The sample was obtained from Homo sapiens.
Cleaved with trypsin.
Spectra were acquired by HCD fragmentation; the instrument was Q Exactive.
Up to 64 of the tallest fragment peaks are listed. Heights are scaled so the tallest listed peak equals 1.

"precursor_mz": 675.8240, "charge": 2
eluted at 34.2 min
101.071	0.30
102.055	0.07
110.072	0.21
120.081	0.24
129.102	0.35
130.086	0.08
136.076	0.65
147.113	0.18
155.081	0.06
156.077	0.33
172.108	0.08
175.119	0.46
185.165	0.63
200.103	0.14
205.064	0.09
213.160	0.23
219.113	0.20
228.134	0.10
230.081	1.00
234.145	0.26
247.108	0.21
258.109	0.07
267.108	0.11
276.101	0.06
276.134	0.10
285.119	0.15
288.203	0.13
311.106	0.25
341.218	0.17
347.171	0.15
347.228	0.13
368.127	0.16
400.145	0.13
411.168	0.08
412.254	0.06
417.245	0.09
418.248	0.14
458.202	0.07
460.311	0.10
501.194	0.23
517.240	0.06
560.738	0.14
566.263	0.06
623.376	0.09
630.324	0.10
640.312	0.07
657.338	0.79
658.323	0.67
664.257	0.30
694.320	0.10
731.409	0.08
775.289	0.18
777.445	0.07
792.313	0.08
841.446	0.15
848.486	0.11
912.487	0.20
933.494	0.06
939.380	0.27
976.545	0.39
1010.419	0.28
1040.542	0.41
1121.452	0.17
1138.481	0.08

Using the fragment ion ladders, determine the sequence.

The precursor has m/z 675.8240 and charge 2+, which gives a neutral mass of 1349.633 Da.

Here is the y series, read from the C-terminus and starting from water plus a proton (19.018):
y1 147.113: +128.095 = K
y2 234.145: +87.032 = S
y3 347.228: +113.083 = L/I
y4 460.311: +113.083 = L/I
y5 623.376: +163.065 = Y
y7 841.446: +218.070 = a mass that would fit A + M(+15.99), or M + S
y8 912.487: +71.041 = A
y? 1040.542: +128.055 = a mass that would fit Q, or A + G
How far from the last y ion to MH+? 310.10 = a mass that would fit M(+15.99) + Y

In the b series, reading runs from the N-terminus and begins at a proton (1.007):
b2 311.106: +310.099 = a mass that would fit M(+15.99) + Y
b3 368.127: +57.021 = G

b 368.127 plus y 912.487 differs from the neutral mass plus two protons by 71.03 = A

Together the steps give [310.099 Da]GAA[218.070 Da]YLLSK, with each open stretch written as its mass. L = Leu or Ile.

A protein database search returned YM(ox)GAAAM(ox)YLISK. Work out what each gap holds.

YM(ox) weighs 310.099, for the gap of 310.099.
AM(ox) weighs 218.073, for the gap of 218.070.
Whole peptide: calculated 1349.636 Da, measured 1349.633.

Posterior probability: 0.99
Peak assignments:
ion	m/z
y1	147.113
y2	234.145
y3	347.228
y4	460.311
y5	623.376
y7	841.446
y8	912.487
y10	1040.542
b2	311.106
b3	368.127
y1-H2O	129.102
y1-NH3	130.086
y7-CH4SO	777.445
y8-CH4SO	848.486
y10-CH4SO	976.545
b2-CH4SO	247.108
b6-CH4SO	517.240
GAA internal	200.103
M(ox)GA internal	276.101
Imm-Y	136.076